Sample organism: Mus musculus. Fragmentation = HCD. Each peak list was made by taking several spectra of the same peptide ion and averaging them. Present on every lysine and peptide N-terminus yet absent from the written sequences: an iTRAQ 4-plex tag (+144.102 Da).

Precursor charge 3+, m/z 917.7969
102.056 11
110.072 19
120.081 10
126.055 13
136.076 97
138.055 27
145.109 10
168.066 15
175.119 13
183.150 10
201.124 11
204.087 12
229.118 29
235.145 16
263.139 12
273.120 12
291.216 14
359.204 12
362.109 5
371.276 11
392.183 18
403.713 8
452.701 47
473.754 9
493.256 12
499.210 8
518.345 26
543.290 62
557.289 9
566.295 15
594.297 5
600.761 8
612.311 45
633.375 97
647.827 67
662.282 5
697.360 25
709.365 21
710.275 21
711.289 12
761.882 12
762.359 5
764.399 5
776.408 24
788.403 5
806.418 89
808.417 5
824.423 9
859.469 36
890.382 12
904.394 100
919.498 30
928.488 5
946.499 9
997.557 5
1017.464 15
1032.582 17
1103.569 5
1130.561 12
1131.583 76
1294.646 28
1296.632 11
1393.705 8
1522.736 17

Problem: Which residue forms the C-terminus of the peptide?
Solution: Arginine, R.

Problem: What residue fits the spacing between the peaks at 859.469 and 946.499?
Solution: Spacing 87.030 -> serine (S), residue mass 87.032.

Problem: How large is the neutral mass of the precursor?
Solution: Using (m/z − 1.00728) × 3, the mass is 2750.369 Da.

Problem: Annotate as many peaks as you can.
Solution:
175.119	y1
359.204	y3
543.290	y5
904.394	y8
452.701	y8++
1017.464	y9
1130.561	y10
371.276	b2
518.345	b3
633.375	b4
859.469	b6
946.499	b7
1131.583	b9
1294.646	b10
1393.705	b11
263.139	y5-H2O++
612.311	y6-H3PO4
709.365	y7-H3PO4
806.418	y8-H3PO4
403.713	y8-H3PO4++
919.498	y9-H3PO4
1032.582	y10-H3PO4
928.488	b7-H2O
201.124	int(VE-CO)
229.118	int(VE)
273.120	int(SGQ)
362.109	int(PPS[+79.9663])
392.183	int(YVE)
499.210	int(PESGQ)
662.282	int(PESGQY)
102.056	immonium E
120.081	immonium F
136.076	immonium Y
145.109	tag ion

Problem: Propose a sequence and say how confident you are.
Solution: LLFDPESGQYVEVLLPPS[+79.9663]PSPSR
Estimated probability: 95%

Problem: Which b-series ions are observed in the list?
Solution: b2, b3, b4, b6, b7, b9, b10 and b11.